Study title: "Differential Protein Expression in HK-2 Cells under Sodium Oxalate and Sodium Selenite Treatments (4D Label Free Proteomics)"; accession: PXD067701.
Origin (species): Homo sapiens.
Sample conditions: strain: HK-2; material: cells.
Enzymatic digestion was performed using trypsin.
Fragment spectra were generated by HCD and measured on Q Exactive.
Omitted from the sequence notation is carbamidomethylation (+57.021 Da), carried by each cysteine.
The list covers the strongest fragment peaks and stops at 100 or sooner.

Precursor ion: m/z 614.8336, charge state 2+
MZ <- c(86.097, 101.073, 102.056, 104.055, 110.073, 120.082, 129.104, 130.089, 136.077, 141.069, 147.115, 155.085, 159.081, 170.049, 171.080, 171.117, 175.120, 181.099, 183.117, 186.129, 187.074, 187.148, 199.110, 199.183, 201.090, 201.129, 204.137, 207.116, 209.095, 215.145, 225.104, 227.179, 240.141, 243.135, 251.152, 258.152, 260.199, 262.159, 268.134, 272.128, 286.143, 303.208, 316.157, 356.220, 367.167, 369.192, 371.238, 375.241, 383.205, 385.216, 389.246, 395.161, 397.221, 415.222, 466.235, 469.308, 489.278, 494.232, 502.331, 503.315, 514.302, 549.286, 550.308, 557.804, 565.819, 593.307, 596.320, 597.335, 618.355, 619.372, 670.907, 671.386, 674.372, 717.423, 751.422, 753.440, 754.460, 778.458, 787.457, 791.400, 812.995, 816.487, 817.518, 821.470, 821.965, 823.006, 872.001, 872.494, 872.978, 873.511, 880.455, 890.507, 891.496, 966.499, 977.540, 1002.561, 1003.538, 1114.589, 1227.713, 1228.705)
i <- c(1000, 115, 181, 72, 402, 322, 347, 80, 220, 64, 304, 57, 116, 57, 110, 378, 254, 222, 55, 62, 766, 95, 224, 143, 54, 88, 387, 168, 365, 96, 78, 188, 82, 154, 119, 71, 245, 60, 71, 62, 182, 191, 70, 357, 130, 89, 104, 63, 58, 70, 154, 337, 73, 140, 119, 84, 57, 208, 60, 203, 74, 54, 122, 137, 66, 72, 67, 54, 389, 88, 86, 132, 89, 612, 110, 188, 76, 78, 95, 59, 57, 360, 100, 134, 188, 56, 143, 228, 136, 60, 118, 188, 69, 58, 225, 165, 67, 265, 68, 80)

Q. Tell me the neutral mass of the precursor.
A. 1227.653 Da, from (m/z − 1.00728) × 2.

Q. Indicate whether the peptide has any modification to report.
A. No, none to report.

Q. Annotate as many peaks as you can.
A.
y1 147.115
y2 204.137
y3 303.208
y6 618.355
y7 717.423
y8 816.487
y10 1002.561
y11^2 550.308
y1-H2O 129.104
y1-NH3 130.089
b2-H2O 209.095
b4-H2O 395.161
b5-H2O 494.232
b6-H2O 593.307
a1 102.056
a2 199.110
internal GEV-H2O 268.134
internal GEV 286.143
internal DSL 316.157
internal GEVV 385.216
internal VDSL 415.222
immonium L/I 86.097

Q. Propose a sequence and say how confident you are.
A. EPGEVVDSLVGK
Posterior probability: 0.99

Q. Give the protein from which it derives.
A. Spindlin-1 (SPIN1, Q9Y657), residues 205 to 216 (not unique: other genes encoding it, 1).